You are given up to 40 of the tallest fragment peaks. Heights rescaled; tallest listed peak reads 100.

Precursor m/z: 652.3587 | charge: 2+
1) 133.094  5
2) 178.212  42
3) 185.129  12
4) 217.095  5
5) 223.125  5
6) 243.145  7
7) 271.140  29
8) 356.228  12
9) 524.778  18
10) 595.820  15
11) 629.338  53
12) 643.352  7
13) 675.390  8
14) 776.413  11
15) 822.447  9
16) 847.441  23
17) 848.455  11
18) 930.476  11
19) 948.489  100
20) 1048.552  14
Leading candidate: LK(gg)TAFPQQTR
Probability correct: 99%
Other possibilities: none
PTMs: a diglycine remnant of ubiquitin on K2
Elemental formula: C57H94N18O17
From protein: E3 ubiquitin-protein ligase DZIP3 (DZIP3, Q86Y13)
Location: 1041-1050
Organism: Homo sapiens
Observed mass: 1302.703 Da
Annotation:
948.489: y(8)
629.338: y(5)
847.441: y(7)
595.820: y(9)++
356.228: b(2)
776.413: y(6)
930.476: y(8)-H2O
675.390: b(5)
643.352: p-H2O++

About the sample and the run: The sample originates from Homo sapiens. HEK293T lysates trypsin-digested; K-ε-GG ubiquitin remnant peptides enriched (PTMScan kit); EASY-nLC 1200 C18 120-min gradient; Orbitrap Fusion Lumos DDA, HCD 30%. Recorded for this sample: strain: HEK293T; material: cells; extract: K-ε-GG ubiquitin remnant peptide enrichment. Digestion protease: trypsin. Instrument: Orbitrap Fusion Lumos; fragmentation: HCD.